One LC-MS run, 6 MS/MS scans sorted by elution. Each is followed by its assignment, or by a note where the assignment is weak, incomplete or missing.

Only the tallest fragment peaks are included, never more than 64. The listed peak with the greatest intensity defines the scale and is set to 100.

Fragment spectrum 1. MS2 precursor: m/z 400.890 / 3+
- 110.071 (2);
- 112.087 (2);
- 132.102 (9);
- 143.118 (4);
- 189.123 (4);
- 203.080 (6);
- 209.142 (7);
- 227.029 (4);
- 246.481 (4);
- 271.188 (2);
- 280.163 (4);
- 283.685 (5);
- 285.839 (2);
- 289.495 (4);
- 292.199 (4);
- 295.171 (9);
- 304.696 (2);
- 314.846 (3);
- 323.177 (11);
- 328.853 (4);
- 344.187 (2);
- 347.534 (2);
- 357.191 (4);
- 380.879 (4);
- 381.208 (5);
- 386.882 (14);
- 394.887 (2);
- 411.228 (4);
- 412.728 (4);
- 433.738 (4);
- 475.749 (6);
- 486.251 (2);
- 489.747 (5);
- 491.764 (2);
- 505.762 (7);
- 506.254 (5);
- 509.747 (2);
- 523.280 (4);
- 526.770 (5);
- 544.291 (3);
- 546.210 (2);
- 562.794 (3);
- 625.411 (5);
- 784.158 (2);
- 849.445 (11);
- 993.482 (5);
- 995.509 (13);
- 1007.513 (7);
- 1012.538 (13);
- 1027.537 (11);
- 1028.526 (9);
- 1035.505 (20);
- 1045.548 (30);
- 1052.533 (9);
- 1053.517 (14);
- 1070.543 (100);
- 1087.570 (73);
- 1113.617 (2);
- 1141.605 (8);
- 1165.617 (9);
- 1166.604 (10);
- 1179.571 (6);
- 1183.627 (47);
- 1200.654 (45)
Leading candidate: RRRREEEGL
Certainty: more likely than not
Alternative assignments: RRRREEEGI [less likely]
Leucine and isoleucine cannot be told apart here.
Fragment assignments, assuming the first: 132.102 y1, 189.123 y2, 625.411 b4, 1012.538 b7, 1027.537 y8-NH3, 304.696 b4-NH3++, 433.738 b6-NH3++, 995.509 b7-NH3, 1052.533 b8-NH3, 526.770 b8-NH3++, 394.887 precursor-H2O+++, 1200.654 precursor, 112.087 Imm-R-NH3

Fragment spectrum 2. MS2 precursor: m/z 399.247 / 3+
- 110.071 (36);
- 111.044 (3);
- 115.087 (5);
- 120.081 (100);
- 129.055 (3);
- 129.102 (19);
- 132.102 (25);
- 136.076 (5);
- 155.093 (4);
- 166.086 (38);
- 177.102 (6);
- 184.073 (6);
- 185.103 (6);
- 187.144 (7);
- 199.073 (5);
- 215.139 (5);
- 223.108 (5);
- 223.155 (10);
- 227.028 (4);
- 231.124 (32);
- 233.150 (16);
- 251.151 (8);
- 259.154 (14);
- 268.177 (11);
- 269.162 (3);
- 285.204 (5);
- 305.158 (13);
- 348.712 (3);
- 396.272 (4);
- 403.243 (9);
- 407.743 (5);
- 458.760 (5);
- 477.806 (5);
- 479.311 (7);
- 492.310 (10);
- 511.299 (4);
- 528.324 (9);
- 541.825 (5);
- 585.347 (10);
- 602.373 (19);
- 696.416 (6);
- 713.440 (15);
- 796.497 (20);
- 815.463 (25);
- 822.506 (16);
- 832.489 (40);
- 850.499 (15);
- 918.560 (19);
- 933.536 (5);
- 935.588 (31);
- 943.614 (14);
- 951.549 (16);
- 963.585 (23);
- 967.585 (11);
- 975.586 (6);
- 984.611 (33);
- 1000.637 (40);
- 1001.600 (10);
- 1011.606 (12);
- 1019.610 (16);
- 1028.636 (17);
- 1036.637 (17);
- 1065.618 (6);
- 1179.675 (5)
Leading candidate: KRKDGKHLTL
Certainty: almost certain
Alternative assignments: none close
Share of listed intensity explained: 30%
Bonds covered: 7 of 9
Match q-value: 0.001
Fragment assignments: 132.102 y1, 233.150 y2, 285.204 b2, 528.324 b4, 585.347 b5, 713.440 b6, 850.499 b7, 963.585 b8, 215.139 y2-H2O, 268.177 b2-NH3, 396.272 b3-NH3, 511.299 b4-NH3, 696.416 b6-NH3, 348.712 b6-NH3++, 832.489 b7-H2O, 822.506 a7, 935.588 a8, 110.071 Imm-H

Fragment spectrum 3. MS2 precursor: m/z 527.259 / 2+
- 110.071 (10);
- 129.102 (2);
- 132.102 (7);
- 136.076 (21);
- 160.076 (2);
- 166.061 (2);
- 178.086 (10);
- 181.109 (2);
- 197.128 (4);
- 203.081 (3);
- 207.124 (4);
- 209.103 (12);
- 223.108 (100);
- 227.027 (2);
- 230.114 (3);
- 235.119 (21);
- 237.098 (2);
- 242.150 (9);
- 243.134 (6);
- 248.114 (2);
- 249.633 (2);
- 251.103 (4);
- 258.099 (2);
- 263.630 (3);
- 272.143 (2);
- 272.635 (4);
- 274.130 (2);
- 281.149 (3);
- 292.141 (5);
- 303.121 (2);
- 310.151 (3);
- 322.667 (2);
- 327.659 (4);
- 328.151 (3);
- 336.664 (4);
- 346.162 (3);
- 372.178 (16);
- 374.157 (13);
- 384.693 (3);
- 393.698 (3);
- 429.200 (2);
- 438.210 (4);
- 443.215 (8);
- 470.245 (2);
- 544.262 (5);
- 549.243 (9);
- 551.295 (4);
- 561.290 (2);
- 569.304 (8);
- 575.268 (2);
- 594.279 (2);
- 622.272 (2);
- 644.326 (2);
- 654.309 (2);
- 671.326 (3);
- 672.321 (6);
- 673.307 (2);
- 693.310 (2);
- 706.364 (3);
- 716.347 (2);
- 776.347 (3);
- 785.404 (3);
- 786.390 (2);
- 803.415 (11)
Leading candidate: SYPHHATQL
Certainty: almost certain
Alternative assignments: none close
Share of listed intensity explained: 74%
Bonds covered: 6 of 8
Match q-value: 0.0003
Fragment assignments: 132.102 y1, 569.304 y5, 706.364 y6, 803.415 y7, 251.103 b2, 622.272 b5, 693.310 b6, 242.150 y2-H2O, 243.134 y2-NH3, 551.295 y5-H2O, 785.404 y7-H2O, 786.390 y7-NH3, 393.698 y7-NH3++, 776.347 b7-H2O, 223.108 a2, 594.279 a5, 181.109 internal HA-CO, 207.124 internal PH-CO, 209.103 internal HA, 230.114 internal TQ, 235.119 internal PH, 292.141 internal HAT-H2O, 310.151 internal HAT, 346.162 internal HHA, 372.178 internal PHH, 438.210 internal HATQ, 443.215 internal PHHA, 544.262 internal PHHAT, 672.321 internal PHHATQ, 110.071 Imm-H, 136.076 Imm-Y

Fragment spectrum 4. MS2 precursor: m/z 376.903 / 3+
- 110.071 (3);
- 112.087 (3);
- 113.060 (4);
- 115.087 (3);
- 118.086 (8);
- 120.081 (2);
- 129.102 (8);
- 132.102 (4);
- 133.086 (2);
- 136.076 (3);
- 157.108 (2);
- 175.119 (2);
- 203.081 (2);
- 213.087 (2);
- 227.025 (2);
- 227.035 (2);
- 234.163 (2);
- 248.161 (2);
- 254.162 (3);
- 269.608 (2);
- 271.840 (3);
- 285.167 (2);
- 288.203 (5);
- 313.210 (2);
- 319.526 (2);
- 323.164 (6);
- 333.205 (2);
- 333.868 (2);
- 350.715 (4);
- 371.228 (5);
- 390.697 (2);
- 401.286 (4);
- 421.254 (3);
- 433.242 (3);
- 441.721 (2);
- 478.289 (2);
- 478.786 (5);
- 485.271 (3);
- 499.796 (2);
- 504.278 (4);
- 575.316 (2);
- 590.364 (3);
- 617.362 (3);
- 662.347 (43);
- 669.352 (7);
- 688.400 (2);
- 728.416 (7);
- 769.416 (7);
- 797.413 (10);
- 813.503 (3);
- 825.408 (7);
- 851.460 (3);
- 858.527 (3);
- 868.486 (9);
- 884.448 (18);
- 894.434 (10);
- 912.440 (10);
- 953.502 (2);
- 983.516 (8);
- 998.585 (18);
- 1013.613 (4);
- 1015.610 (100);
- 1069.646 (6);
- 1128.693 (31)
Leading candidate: RRKASELRI
Certainty: highly likely
Alternative assignments: none close
Share of listed intensity explained: 17%
Bonds covered: 6 of 8
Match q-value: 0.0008
Fragment assignments: 132.102 y1, 288.203 y2, 401.286 y3, 617.362 y5, 688.400 y6, 313.210 b2, 157.108 b2++, 728.416 b6, 421.254 b7++, 478.289 y8-NH3++, 248.161 b4-NH3++, 371.228 precursor-NH3+++, 1128.693 precursor, 112.087 Imm-R-NH3

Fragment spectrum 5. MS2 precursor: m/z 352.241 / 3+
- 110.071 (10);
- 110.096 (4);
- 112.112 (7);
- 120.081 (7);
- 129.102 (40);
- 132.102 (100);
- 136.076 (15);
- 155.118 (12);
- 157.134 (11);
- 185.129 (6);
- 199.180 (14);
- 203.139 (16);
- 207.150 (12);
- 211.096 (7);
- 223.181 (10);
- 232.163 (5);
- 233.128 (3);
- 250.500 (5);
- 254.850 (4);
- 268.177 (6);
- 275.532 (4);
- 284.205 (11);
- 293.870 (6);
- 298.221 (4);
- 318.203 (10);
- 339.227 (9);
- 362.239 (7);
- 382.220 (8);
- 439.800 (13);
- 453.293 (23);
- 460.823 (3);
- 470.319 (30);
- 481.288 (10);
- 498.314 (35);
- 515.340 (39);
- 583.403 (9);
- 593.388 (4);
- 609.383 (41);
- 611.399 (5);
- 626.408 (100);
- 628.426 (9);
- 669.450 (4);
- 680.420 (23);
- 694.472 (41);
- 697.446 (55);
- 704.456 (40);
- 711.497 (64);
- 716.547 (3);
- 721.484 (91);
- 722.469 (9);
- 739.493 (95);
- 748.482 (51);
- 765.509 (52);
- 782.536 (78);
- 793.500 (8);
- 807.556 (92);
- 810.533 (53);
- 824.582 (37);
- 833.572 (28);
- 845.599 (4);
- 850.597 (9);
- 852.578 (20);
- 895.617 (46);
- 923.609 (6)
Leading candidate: KRNVKLIAL
Certainty: almost certain
Alternative assignments: none close
Share of listed intensity explained: 45%
Bonds covered: 5 of 8
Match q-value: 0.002
Fragment assignments: 132.102 y1, 203.139 y2, 498.314 b4, 626.408 b5, 739.493 b6, 852.578 b7, 923.609 b8, 185.129 y2-H2O, 268.177 b2-NH3, 382.220 b3-NH3, 481.288 b4-NH3, 609.383 b5-NH3, 721.484 b6-H2O, 722.469 b6-NH3, 470.319 a4, 711.497 a6, 824.582 a7, 895.617 a8

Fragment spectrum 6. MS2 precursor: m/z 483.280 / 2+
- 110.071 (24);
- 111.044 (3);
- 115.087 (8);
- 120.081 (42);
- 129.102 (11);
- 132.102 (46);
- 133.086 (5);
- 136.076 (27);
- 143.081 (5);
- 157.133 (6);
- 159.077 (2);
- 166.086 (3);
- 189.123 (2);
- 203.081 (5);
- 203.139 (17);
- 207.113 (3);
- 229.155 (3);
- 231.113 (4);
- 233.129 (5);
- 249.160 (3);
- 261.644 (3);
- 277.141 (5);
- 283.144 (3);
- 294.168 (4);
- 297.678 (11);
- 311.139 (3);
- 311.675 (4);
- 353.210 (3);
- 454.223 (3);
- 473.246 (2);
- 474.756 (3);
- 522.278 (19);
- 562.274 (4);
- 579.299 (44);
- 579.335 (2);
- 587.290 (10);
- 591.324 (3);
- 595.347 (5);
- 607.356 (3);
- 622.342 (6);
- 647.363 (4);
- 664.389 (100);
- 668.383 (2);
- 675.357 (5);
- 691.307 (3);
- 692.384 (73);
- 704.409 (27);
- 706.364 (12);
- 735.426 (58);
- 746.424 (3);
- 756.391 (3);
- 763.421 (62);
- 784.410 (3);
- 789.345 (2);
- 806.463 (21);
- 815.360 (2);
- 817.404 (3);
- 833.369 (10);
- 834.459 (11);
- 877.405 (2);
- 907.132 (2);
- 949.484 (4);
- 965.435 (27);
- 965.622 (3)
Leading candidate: HRIDGLAAL
Certainty: almost certain
Alternative assignments: none close
Share of listed intensity explained: 62%
Bonds covered: 6 of 8
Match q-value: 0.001
Fragment assignments: 132.102 y1, 203.139 y2, 294.168 b2, 522.278 b4, 261.644 b4++, 579.299 b5, 692.384 b6, 763.421 b7, 834.459 b8, 277.141 b2-NH3, 562.274 b5-NH3, 675.357 b6-NH3, 664.389 a6, 735.426 a7, 806.463 a8, 110.071 Imm-H

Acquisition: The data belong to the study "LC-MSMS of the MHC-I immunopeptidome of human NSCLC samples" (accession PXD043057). Sample organism: Homo sapiens. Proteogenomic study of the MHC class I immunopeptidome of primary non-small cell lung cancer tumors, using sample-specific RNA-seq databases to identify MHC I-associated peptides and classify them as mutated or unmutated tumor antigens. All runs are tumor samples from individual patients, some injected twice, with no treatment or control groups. Recorded for this sample: material: lung tumor tissue; clinical group: non-small cell lung carcinoma; extract: MHC class I immunoprecipitation (W6/32), eluted peptides. No protease was used to prepare these peptides. Instrument | orbitrap.